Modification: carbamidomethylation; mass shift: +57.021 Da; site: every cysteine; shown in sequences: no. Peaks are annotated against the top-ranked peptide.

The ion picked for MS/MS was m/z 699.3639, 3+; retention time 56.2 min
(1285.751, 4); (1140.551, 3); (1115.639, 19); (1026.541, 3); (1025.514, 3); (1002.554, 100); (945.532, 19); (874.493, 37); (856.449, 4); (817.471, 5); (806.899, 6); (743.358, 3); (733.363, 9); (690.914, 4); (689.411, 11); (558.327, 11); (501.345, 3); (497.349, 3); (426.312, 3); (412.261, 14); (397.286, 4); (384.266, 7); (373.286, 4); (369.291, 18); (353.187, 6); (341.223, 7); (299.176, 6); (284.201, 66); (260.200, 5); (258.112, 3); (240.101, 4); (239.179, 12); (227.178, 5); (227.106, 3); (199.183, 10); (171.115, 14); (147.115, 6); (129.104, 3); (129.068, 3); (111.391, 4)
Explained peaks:
1025.514 → y(8)
1140.551 → y(9)
733.363 → y(12) 2+
806.899 → y(13) 2+
258.112 → b(2)
240.101 → b(2)-H2O
353.187 → b(3)-H2O
Putative peptide: EQLIFPEVDYDMVDKVR
Estimated confidence: 90%
PTMs: none
Calculated monoisotopic mass: 2095.0296 Da
Precursor mass error: +19.2 ppm
Taxon: Carnobacterium divergens
Order taken from the database: E1-Q2, P6-V8, Y10-R17
Probably co-isolated: IGLIGAGQMGGALLK (2+, m/z 699.92): y(1) 147.115, b(2) 171.115, y(2) 260.200, b(3) 284.201, y(3) 373.286, b(4) 397.286, y(5) 501.345, y(7) 689.411, y(8) 817.471, y(9) 874.493, y(10) 945.532, y(11) 1002.554, y(12) 1115.639, y(14) 1285.751

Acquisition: Recorded for this sample: material: bacterial cells; medium: meat simulation medium; time: exponential growth phase. The proteins had been digested by trypsin. Measured on Q Exactive HF-X (HCD).